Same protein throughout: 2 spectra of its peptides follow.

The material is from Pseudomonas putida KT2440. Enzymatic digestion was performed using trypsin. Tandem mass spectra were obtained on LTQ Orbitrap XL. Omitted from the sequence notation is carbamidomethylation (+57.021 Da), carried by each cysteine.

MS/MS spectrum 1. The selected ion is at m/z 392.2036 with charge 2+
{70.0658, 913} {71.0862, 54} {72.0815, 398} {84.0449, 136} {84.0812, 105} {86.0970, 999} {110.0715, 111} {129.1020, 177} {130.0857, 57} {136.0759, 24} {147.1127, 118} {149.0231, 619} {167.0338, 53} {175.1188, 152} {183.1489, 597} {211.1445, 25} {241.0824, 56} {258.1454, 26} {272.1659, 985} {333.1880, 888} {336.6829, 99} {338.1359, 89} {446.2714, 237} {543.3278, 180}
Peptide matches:
1. [Gln->pyro-Glu]-QEPIGTR: 0.99
Fragment annotation:
* 86.0970 = L/I immonium
* 272.1659 = y5(2+)
* 70.0658 = P immonium
* 333.1880 = y3
* 183.1489 = PI-CO internal
* 446.2714 = y4
* 543.3278 = y5
* 175.1188 = y1
* 84.0449 = a1
* 336.6829 = y6(2+)
* 338.1359 = b3
* 241.0824 = b2
* 211.1445 = PI internal

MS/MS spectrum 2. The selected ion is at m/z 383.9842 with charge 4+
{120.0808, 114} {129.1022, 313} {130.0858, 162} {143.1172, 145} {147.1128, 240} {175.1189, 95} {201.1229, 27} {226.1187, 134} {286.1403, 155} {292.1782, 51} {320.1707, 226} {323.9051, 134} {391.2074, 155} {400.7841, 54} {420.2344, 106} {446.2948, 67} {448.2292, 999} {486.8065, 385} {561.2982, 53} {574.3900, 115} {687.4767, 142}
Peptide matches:
1. RYAGIGDIIKVTVK: 0.99
Fragment annotation:
* 448.2292 = b4
* 486.8065 = y9(2+)
* 129.1022 = y1-H2O
* 147.1128 = y1
* 320.1707 = b2
* 130.0858 = y1-NH3
* 391.2074 = b3
* 286.1403 = IGD internal
* 687.4767 = y6
* 574.3900 = y5
* 420.2344 = a4
* 446.2948 = y4
* 400.7841 = y7(2+)
* 292.1782 = a2
* 201.1229 = VT internal

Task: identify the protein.
Large ribosomal subunit protein uL14 (rplN, Q88QM5).

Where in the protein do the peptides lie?
RYAGIGDIIKVTVK (31-44), QEPIGTR (91-97).

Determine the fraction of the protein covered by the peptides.
Together they cover 21 out of 122 residues (17%).